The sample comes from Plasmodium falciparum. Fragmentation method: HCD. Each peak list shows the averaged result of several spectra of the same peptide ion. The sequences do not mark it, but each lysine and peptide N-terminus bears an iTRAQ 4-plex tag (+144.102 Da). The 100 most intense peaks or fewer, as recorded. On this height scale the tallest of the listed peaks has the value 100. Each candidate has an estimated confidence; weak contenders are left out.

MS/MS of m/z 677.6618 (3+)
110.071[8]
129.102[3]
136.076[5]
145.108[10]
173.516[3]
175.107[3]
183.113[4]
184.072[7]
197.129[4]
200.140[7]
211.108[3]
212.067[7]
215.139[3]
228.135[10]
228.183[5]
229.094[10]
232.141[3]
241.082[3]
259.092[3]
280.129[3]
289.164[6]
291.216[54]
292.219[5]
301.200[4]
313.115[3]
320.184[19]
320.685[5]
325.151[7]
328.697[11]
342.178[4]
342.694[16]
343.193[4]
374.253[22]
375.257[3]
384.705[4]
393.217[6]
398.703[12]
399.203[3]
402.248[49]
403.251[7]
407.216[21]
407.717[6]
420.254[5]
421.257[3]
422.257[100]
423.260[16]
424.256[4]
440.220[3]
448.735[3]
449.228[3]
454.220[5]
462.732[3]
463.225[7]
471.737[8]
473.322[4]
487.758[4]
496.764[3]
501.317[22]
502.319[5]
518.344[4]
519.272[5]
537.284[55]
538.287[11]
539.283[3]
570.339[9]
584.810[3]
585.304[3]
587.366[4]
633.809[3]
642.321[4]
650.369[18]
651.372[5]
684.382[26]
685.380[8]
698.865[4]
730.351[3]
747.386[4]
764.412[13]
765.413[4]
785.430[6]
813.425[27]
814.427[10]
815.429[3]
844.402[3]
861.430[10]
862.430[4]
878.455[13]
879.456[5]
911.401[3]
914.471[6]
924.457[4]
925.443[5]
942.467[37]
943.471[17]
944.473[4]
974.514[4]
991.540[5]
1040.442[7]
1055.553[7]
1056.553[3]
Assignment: SGLVS[+79.9663]NEELNNLDMK [99%]
Mods: phosphorylation on S5; Chemical formula: C76[13C]6H140N21[15N]2O32PS; Intensity explained: 71%; Bond coverage: 12 of 14; Stretches of unproven order: S5-E7
Assigned peaks: 422.26 y2, 537.28 y3, 291.22 y1, 402.25 b3, 942.47 b8-H3PO4, 813.43 b7-H3PO4, 684.38 b6-H3PO4, 501.32 b4, 374.25 a3, 650.37 y4, 943.47 b8-H3PO4 M+1, 423.26 y2 M+1, 764.41 y5, 878.46 y6, 538.29 y3 M+1, 814.43 b7-H3PO4 M+1, 229.09 int(NN), 861.43 y6-NH3, 228.14 int(LN), 145.11 tag ion, 570.34 b5-H3PO4, 685.38 b6-H3PO4 M+1, 403.25 b3 M+1, 1055.55 b9-H3PO4, 200.14 int(LN-CO), 1040.44 b8, 289.16 b2, 519.27 y3-H2O, 879.46 y6 M+1, 991.54 y7, 651.37 y4 M+1, 502.32 b4 M+1, 292.22 y1 M+1, 342.18 int(LNN), 747.39 y5-NH3, 473.32 a4, 944.47 b8-H3PO4 M+2, 974.51 y7-NH3, 862.43 y6-NH3 M+1, 765.41 y5 M+1, 487.76 y7-NH3++, 424.26 y2 M+2, 241.08 int(EE-H2O), 232.14 b1, 911.40 b7, 375.26 a3 M+1, 259.09 int(EE), 815.43 b7-H3PO4 M+2, 539.28 y3 M+2, 1056.55 b9-H3PO4 M+1